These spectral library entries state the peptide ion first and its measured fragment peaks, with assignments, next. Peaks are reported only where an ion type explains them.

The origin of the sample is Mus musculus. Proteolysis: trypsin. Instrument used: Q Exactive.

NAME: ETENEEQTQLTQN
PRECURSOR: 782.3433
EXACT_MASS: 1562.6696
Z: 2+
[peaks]
m/z:133.061 | intensity:30 | ion:y1
m/z:213.087 | intensity:23 | ion:b2-18
m/z:230.114 | intensity:100 | ion:internal QT
m/z:243.109 | intensity:74 | ion:y2-18
m/z:244.093 | intensity:73 | ion:y2-17
m/z:261.119 | intensity:53 | ion:y2
m/z:342.131 | intensity:9 | ion:b3-18
m/z:343.196 | intensity:10 | ion:internal TQL
m/z:345.142 | intensity:31 | ion:y3-17
m/z:362.167 | intensity:45 | ion:y3
m/z:373.135 | intensity:9 | ion:internal ENE
m/z:456.174 | intensity:8 | ion:b4-18
m/z:475.248 | intensity:12 | ion:y4
m/z:585.214 | intensity:30 | ion:b5-18
m/z:603.225 | intensity:24 | ion:b5
m/z:686.348 | intensity:6 | ion:y6-18
m/z:714.262 | intensity:9 | ion:b6-18
m/z:732.268 | intensity:10 | ion:b6
m/z:842.306 | intensity:8 | ion:b7-18
m/z:860.323 | intensity:7 | ion:b7
m/z:943.366 | intensity:21 | ion:b8-18
m/z:961.384 | intensity:12 | ion:b8
m/z:1072.410 | intensity:7 | ion:b9-17
m/z:1089.430 | intensity:9 | ion:b9
m/z:1184.520 | intensity:9 | ion:b10-18
m/z:1285.550 | intensity:7 | ion:b11-18
Reliability: near certain, 99%

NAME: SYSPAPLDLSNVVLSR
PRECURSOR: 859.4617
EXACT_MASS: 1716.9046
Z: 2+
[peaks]
m/z:136.076 | intensity:39 | ion:Imm-Y
m/z:175.120 | intensity:12 | ion:y1
m/z:223.108 | intensity:26 | ion:a2
m/z:251.102 | intensity:11 | ion:b2
m/z:256.130 | intensity:13 | ion:internal SPA
m/z:262.152 | intensity:48 | ion:y2
m/z:326.172 | intensity:12 | ion:internal PLD
m/z:506.225 | intensity:11 | ion:b5
m/z:606.850 | intensity:74 | ion:y11^2+
m/z:690.895 | intensity:15 | ion:y13^2+
m/z:774.452 | intensity:15 | ion:y7
m/z:887.538 | intensity:13 | ion:y8
m/z:1002.560 | intensity:33 | ion:y9
m/z:1212.700 | intensity:100 | ion:y11
Reliability: near certain, 99%

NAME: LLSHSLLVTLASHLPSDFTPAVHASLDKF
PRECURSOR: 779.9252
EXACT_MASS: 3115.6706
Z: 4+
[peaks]
m/z:225.098 | intensity:38 | ion:internal SH
m/z:227.176 | intensity:19 | ion:b2
m/z:251.150 | intensity:18 | ion:internal HL
m/z:294.181 | intensity:26 | ion:y2
m/z:300.120 | intensity:28 | ion:internal PSD
m/z:338.183 | intensity:17 | ion:internal LSH
m/z:409.215 | intensity:42 | ion:y3
m/z:538.300 | intensity:20 | ion:b5
m/z:542.792 | intensity:53 | ion:y10^2+
m/z:609.327 | intensity:21 | ion:y5
m/z:651.380 | intensity:21 | ion:b6
m/z:677.898 | intensity:31 | ion:b13-18^2+
m/z:680.362 | intensity:30 | ion:y6
m/z:686.901 | intensity:51 | ion:b13^2+
m/z:743.449 | intensity:54 | ion:b14^2+
m/z:764.466 | intensity:24 | ion:b7
m/z:807.406 | intensity:20 | ion:y15-18^2+
m/z:816.406 | intensity:100 | ion:y15^2+
m/z:863.537 | intensity:29 | ion:b8
m/z:872.942 | intensity:24 | ion:y16^2+
m/z:892.995 | intensity:61 | ion:b17^2+
m/z:1084.580 | intensity:85 | ion:y10
m/z:1148.700 | intensity:16 | ion:b11
m/z:1185.630 | intensity:18 | ion:y11
m/z:1217.720 | intensity:17 | ion:b12-18
m/z:1235.730 | intensity:27 | ion:b12
m/z:1631.810 | intensity:27 | ion:y15
Reliability: near certain, 99%

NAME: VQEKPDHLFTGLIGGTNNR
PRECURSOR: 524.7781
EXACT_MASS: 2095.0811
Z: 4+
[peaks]
m/z:175.119 | intensity:7 | ion:y1
m/z:211.108 | intensity:5 | ion:b2-17
m/z:228.134 | intensity:22 | ion:b2
m/z:272.135 | intensity:11 | ion:y2-17
m/z:300.646 | intensity:15 | ion:y6-18^2+
m/z:357.178 | intensity:5 | ion:b3
m/z:403.204 | intensity:13 | ion:y3
m/z:417.708 | intensity:6 | ion:b7^2+
m/z:474.252 | intensity:9 | ion:b8^2+
m/z:504.251 | intensity:9 | ion:y4
m/z:547.787 | intensity:6 | ion:b9^2+
m/z:561.274 | intensity:19 | ion:y5
m/z:598.310 | intensity:4 | ion:b10^2+
m/z:600.285 | intensity:19 | ion:y6-18
m/z:618.296 | intensity:100 | ion:y6
m/z:626.820 | intensity:40 | ion:b11^2+
m/z:683.362 | intensity:14 | ion:b12^2+
m/z:731.382 | intensity:7 | ion:y7
m/z:834.412 | intensity:5 | ion:b7
Reliability: near certain, 99%

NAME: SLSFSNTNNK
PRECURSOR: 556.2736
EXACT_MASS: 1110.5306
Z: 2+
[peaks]
m/z:120.081 | intensity:7 | ion:Imm-F
m/z:129.102 | intensity:5 | ion:y1-18
m/z:130.087 | intensity:2 | ion:y1-17
m/z:147.113 | intensity:3 | ion:y1
m/z:173.129 | intensity:100 | ion:a2
m/z:201.123 | intensity:33 | ion:b2
m/z:207.113 | intensity:15 | ion:internal SF-28
m/z:216.098 | intensity:1 | ion:internal NT
m/z:235.107 | intensity:5 | ion:internal SF
m/z:244.130 | intensity:1 | ion:y2-17
m/z:261.155 | intensity:3 | ion:y2
m/z:270.146 | intensity:6 | ion:b3-18
m/z:288.155 | intensity:8 | ion:b3
m/z:322.141 | intensity:1 | ion:internal SFS
m/z:358.175 | intensity:1 | ion:y3-17
m/z:375.199 | intensity:4 | ion:y3
m/z:417.214 | intensity:1 | ion:b4-18
m/z:447.209 | intensity:4 | ion:y8-18^2+
m/z:459.222 | intensity:1 | ion:y4-17
m/z:476.246 | intensity:5 | ion:y4
m/z:547.267 | intensity:2 | ion:parent-18^2+
m/z:573.268 | intensity:2 | ion:y5-17
m/z:590.291 | intensity:5 | ion:y5
m/z:660.298 | intensity:3 | ion:y6-17
m/z:677.321 | intensity:24 | ion:y6
m/z:807.362 | intensity:2 | ion:y7-17
m/z:824.389 | intensity:14 | ion:y7
m/z:894.399 | intensity:5 | ion:y8-17
m/z:911.423 | intensity:47 | ion:y8
Reliability: near certain, 99%